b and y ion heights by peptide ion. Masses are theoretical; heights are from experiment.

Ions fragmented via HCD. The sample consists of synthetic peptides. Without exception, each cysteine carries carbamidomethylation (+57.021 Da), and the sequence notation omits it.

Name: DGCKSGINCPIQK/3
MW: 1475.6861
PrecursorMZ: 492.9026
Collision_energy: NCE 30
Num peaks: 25
147.113 82 y1
173.056 10 b2
243.158 9 y4(2+)
275.171 20 y2
303.121 3 b6(2+)
323.173 8 y5(2+)
333.086 12 b3
380.195 14 y6(2+)
388.255 9 y3
416.685 8 b8(2+)
465.247 5 y8(2+)
485.308 100 y4
496.700 10 b9(2+)
548.213 5 b5
572.811 15 y10(2+)
605.235 48 b6
645.339 34 y5
652.826 16 y11(2+)
681.337 9 y12(2+)
718.319 25 b7
759.382 65 y6
832.362 13 b8
929.487 4 y8
992.392 3 b9
1016.519 3 y9

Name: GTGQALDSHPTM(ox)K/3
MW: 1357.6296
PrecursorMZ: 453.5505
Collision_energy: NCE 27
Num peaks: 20
147.113 6 y1
159.076 32 b2
246.628 2 y4(2+)
294.148 2 y2
315.157 5 y5(2+)
344.156 1 b4
358.673 27 y6(2+)
395.196 10 y3
415.194 1 b5
416.187 30 y7(2+)
472.729 52 y8(2+)
492.249 52 y4
508.247 100 y9(2+)
572.277 9 y10(2+)
600.788 82 y11(2+)
629.308 8 y5
716.340 13 y6
831.367 26 y7
944.451 15 y8
1015.488 19 y9

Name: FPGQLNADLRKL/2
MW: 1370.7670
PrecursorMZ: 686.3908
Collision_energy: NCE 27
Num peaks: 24
245.128 8 b2
260.197 3 y2
302.150 4 b3
416.298 4 y3
430.208 11 b4
471.790 2 y8(2+)
529.382 36 y4
535.819 3 y9(2+)
543.293 7 b5
556.796 5 b10(2+)
564.330 16 y10(2+)
612.857 100 y11(2+)
620.844 17 b11(2+)
644.409 6 y5
657.336 3 b6
715.446 7 y6
728.373 2 b7
829.489 25 y7
843.400 17 b8
942.573 20 y8
1070.632 4 y9
1112.585 3 b10
1127.653 21 y10
1224.706 2 y11

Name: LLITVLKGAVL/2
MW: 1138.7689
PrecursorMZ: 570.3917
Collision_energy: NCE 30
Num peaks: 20
132.102 20 y1
227.175 100 b2
231.170 10 y2
340.259 9 b3
400.766 2 y8(2+)
419.792 2 b8(2+)
441.307 10 b4
455.310 3 b9(2+)
457.308 4 y9(2+)
487.324 20 y5
540.376 8 b5
600.408 32 y6
653.460 4 b6
699.476 28 y7
800.524 62 y8
838.576 2 b8
909.613 19 b9
913.608 47 y9
1008.682 10 b10
1026.692 4 y10

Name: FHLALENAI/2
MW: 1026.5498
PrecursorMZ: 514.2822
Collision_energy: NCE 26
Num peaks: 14
132.102 75 y1
203.139 28 y2
285.135 20 b2
317.182 5 y3
356.195 11 b6(2+)
398.219 18 b3
413.216 37 b7(2+)
446.225 2 y4
448.735 29 b8(2+)
469.256 26 b4
582.340 44 b5
711.382 53 b6
825.425 100 b7
896.462 91 b8

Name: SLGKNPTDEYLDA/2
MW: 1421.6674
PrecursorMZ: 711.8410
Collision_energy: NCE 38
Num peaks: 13
201.123 84 b2
205.082 100 y2
258.145 10 b3
299.171 4 b6(2+)
318.166 9 y3
386.240 16 b4
407.209 4 b8(2+)
471.730 7 b9(2+)
500.283 76 b5
698.383 10 b7
813.410 27 b8
942.453 75 b9
1105.516 22 b10